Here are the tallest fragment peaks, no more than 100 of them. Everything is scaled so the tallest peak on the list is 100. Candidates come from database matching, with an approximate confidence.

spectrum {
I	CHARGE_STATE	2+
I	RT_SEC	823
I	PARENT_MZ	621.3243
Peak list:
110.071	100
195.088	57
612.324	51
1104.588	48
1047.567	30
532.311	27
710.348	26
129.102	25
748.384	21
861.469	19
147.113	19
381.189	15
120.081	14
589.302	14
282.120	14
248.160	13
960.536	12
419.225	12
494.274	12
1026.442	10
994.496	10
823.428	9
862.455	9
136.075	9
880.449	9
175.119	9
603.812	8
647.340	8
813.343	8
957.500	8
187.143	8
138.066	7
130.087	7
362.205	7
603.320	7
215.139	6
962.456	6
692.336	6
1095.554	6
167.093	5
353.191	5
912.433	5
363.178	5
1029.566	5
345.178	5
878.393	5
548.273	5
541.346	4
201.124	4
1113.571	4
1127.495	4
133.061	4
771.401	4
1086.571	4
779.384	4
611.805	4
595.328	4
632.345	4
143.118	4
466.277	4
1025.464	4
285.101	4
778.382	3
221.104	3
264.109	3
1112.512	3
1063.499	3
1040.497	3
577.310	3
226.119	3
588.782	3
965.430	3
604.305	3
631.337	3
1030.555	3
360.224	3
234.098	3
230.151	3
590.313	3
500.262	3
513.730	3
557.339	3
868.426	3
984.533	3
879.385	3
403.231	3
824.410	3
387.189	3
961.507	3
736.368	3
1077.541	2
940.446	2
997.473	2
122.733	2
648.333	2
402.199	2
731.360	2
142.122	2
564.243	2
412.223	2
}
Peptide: HGSVITDLGNTK - probable, 90%
Modifications: none | Elemental formula: C52H88N16O19 | Precursor error: -5.7 ppm | Share of listed intensity explained: 72% | Backbone bonds with an ion: 11 of 11 | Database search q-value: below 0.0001 | Observed mass: 1240.634 Da | Stretches of unproven order: none
Fragment annotation:
110.071,imm H
129.102,y1-H2O+
130.087,y1-NH3+
147.113,y1+
167.093,a2+
187.143,internal IT-CO
195.088,b2+
215.139,internal IT
230.151,y2-H2O+
248.160,y2+
264.109,b3-H2O+
282.120,b3+
345.178,y3-NH3+
353.191,a4+
362.205,y3+
363.178,b4-H2O+
381.189,b4+
387.189,internal TDLG
402.199,y4-NH3+
412.223,b8++
419.225,y4+
466.277,a5+
494.274,b5+
532.311,y5+
548.273,b11++
577.310,b6-H2O+
595.328,b6+
612.324,precursor-H2O++
647.340,y6+
692.336,b7-H2O+
710.348,b7+
731.360,y7-NH3+
748.384,y7+
823.428,b8+
861.469,y8+
880.449,b9+
960.536,y9+
994.496,b10+
1029.566,y10-H2O+
1030.555,y10-NH3+
1047.567,y10+
1077.541,b11-H2O+
1086.571,y11-H2O+
1095.554,b11+
1104.588,y11+

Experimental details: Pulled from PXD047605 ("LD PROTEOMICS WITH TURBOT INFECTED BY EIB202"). Sample from Scophthalmus maximus. Experimental condition: material: liver lipid droplets; time: 48 hours post-injection; treatment: PBS injection (control). Peptides were produced with trypsin as the protease. Measured on Q Exactive HF (HCD).